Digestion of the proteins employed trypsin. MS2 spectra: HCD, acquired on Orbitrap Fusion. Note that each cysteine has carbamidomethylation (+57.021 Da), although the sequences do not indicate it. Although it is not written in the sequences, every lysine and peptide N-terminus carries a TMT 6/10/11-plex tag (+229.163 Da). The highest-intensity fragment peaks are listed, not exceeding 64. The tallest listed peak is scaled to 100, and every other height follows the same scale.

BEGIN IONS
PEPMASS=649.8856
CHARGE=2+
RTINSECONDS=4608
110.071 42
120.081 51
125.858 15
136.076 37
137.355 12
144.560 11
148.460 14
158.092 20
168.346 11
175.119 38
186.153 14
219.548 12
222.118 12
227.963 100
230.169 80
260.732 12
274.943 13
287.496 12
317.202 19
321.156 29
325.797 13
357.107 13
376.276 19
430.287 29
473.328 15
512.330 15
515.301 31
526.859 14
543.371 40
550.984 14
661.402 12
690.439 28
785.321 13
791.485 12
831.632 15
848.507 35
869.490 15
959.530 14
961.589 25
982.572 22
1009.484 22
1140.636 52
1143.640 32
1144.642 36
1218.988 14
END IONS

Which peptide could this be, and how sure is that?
{"SILFTGIYR": "confident"}

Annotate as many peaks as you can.
230.17 cleaved tag, 120.08 imm(F), 543.37 b(3), 175.12 y(1), 136.08 imm(Y), 848.51 b(6), 321.16 y(2)-NH3, 430.29 b(2), 690.44 b(4), 961.59 b(7), 982.57 y(8), 158.09 y(1)-NH3, 317.20 b(1), 869.49 y(7), 791.49 b(5)

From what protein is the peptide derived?
Serine protease inhibitor 88Ea (Spn88Ea, Q9VFC2), residues 412 to 420.

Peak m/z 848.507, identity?
It is b(6) at m/z 848.507: the first 6 residues (SILFTG), charge 1+.

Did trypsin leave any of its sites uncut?
None were missed.

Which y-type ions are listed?
y1, y7 and y8.